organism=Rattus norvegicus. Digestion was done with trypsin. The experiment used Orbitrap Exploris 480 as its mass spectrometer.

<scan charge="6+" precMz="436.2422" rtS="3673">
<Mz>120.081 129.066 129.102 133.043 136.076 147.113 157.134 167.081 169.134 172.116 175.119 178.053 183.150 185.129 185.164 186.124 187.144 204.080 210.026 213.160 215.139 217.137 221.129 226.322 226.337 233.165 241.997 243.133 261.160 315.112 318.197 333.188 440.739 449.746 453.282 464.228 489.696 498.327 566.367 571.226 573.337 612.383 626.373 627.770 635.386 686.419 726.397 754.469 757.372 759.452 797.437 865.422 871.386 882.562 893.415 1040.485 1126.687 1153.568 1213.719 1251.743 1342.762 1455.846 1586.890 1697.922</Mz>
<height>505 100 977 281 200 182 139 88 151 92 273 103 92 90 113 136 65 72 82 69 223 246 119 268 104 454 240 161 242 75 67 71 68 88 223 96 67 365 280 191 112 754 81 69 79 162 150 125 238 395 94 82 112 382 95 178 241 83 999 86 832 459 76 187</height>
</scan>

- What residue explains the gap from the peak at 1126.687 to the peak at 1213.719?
  Difference 87.032, in line with serine (S) (residue mass 87.032).

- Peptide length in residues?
  The peptide has 23 residues.

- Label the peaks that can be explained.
  * 175.12 = y1
* 626.37 = y5
* 754.47 = y6
* 882.56 = y7
* 498.33 = y8++
* 1126.69 = y9
* 1213.72 = y10
* 1342.76 = y11
* 1455.85 = y12
* 1586.89 = y13
* 129.07 = b2
* 453.28 = b5
* 566.37 = b6
* 726.40 = b7
* 797.44 = b8
* 449.75 = b9++
* 1697.92 = y14-NH3
* 120.08 = b3-H2O++
* 440.74 = b9-H2O++
* 185.16 = int(VI-CO)
* 186.12 = int(GK)
* 213.16 = int(VI)
* 215.14 = int(LE-CO)
* 243.13 = int(LE)
* 133.04 = C(cam) immonium

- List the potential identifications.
  AGKPVIC(cam)ATQMLESMIKKPRPTR
Assignment confidence: 99%
Other candidates: n/a

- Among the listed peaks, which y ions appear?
  y1, y5, y6, y7, y8, y9, y10, y11, y12 and y13.

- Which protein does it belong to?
  Pyruvate kinase PKM (Pkm, P11980), residues 320 to 342 (not unique: other genes encoding it, 3).

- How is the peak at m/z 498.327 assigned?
  The annotation at m/z 498.327 is y8++, which stands for the last 8 residues (IKKPRPTR), charge 2+.

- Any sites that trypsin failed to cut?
  Missed after K17; count 1.